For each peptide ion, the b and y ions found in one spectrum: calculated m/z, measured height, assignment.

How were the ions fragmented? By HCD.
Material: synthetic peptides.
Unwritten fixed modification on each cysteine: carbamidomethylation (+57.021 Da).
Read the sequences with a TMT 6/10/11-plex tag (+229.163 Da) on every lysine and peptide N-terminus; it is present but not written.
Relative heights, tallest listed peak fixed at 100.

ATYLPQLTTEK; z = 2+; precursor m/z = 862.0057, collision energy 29
301.207 15 b1
376.276 18 y1
402.255 14 b2
505.318 6 y2
523.308 6 y7++
565.318 33 b3
579.850 3 y8++
606.366 9 y3
678.402 100 b4
707.414 14 y4
820.498 7 y5
903.514 6 b6
948.556 3 y6
1016.598 8 b7
1045.609 96 y7
1117.646 4 b8
1158.693 13 y8
1218.693 2 b9
1321.756 8 y9
1347.736 7 b10
1422.804 10 y10

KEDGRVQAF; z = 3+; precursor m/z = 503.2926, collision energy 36
166.086 19 y1
237.123 5 y2
294.218 4 b1++
358.739 4 b2++
416.252 32 b3++
444.763 5 b4++
522.814 2 b5++
572.348 16 b6++
620.352 1 y5
636.377 3 b7++
677.373 100 y6
792.400 7 y7
921.442 7 y8

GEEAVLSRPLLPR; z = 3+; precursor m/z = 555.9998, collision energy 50
175.119 38 y1
272.172 30 y2
287.192 10 b1
298.200 1 y5++
385.256 9 y3
416.234 36 b2
476.309 1 y8++
498.340 8 y4
536.303 6 b8++
545.277 100 b3
561.361 2 y10++
584.830 4 b9++
595.393 35 y5
616.314 88 b4
625.883 1 y11++
641.372 2 b10++
715.382 32 b5
828.466 7 b6
838.526 3 y7
915.498 3 b7
951.610 3 y8

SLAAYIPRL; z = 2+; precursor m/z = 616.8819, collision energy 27
288.203 2 y2
317.202 29 b1
385.256 28 y3
430.286 27 b2
498.340 8 y4
501.323 23 b3
551.335 100 b8++
572.361 27 b4
661.403 15 y5
732.440 21 y6
735.424 37 b5
803.477 24 y7
848.508 58 b6
916.561 15 y8

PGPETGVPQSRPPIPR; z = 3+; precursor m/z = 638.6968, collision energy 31
175.119 46 y1
272.172 18 y2
290.184 4 y5++
327.223 3 b1
368.235 4 y6++
384.244 28 b2
385.256 4 y3
411.751 6 y7++
482.309 3 y4
524.307 32 y9++
579.361 94 y5
602.352 13 y11++
610.340 41 b4
652.875 63 y12++
668.365 92 b11++
711.387 8 b5
716.891 3 b12++
717.397 6 y13++
765.923 45 y14++
768.409 87 b6
794.434 32 y15++
821.959 56 b14++
867.477 100 b7
870.486 52 b15++
1047.606 17 y9
1179.621 4 b10